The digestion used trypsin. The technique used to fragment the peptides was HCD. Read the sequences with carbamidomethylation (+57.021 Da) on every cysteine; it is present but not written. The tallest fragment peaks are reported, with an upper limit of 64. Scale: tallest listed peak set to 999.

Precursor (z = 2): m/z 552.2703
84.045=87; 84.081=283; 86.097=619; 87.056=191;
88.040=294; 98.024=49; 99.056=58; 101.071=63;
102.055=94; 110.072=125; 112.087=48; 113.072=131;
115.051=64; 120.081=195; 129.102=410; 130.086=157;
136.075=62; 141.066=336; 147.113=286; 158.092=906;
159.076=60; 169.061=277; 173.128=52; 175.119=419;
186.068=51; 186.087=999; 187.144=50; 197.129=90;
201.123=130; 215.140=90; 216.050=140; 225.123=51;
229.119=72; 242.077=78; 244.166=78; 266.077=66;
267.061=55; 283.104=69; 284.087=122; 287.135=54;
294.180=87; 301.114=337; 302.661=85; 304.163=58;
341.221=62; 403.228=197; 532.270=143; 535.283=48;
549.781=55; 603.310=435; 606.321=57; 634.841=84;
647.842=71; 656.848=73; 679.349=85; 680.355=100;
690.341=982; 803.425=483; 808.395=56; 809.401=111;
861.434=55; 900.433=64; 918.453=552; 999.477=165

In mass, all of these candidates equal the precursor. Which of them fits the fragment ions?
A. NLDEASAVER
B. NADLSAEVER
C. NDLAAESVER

B = NADLSAEVER. b and y ions matched to peaks: 3 for A, 10 for B and 4 for C.

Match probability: 99%
Peak assignments: 84.045: imm E-H2O, 86.097: imm L/I, 87.056: a1, 88.040: imm D, 102.055: imm E, 112.087: imm R-NH3, 141.066: int(SA-H2O), 158.092: a2, 159.076: int(SA), 169.061: b2-NH3, 173.128: int(LS-CO), 175.119: y1, 186.087: b2, 201.123: int(LS), 229.119: int(DL), 283.104: b3-H2O, 284.087: b3-NH3, 287.135: y2-NH3, 301.114: b3, 304.163: y2, 403.228: y3, 532.270: y4, 603.310: y5, 690.341: y6, 803.425: y7, 900.433: y8-H2O, 918.453: y8